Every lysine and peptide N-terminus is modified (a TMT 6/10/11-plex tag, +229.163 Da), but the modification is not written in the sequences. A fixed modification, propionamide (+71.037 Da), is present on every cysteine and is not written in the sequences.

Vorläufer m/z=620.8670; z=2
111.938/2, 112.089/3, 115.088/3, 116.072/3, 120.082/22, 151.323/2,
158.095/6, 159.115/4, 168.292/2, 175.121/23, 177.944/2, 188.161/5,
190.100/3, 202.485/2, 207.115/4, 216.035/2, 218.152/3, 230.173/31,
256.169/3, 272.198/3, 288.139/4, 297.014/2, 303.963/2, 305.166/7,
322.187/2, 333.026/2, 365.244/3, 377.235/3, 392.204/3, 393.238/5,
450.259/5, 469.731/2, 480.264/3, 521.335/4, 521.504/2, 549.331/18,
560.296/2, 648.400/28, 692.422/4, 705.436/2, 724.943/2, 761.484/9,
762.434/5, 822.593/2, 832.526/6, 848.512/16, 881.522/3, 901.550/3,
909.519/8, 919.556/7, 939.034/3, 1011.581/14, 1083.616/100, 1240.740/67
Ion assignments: 175.121 y1 +R, 322.187 y2 +F, 480.264 y4 +AS, 692.422 y6 +VI, 848.512 y8 +GV, 393.238 b1 +Y, 450.259 b2 +G, 549.331 b3 +V, 648.400 b4 +V, 761.484 b5 +I, 832.526 b6 +A, 919.556 b7 +S, 158.095 y1-NH3, 305.166 y2-NH3, 392.204 y3-NH3, 901.550 b7-H2O, 365.244 a1, 521.335 a3, 1240.740 precursor, 256.169 internal-GVV, 112.089 imm(R-NH3), 120.082 imm(F), 230.173 tag ion
Best candidate: YGVVIASFR, 0.99
Elemental formula: C56[13C]4H94N13[15N]O14 | Calculated mass: 1239.7178 Da | Precursor mass error: +1.3 ppm | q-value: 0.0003 | Protein match: Dedicator of cytokinesis protein 4 (Dock4, P59764)

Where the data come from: The sample was sourced from Mus musculus. Experimental condition: material: brain myelin; mixed conditions: wild type and FA2H knockout at 6, 13 and 17 months. The protease used was trypsin. Spectra were acquired on LTQ Orbitrap Velos. Multiply charged fragments may be listed at their singly charged m/z, since the data were charge-deconvoluted.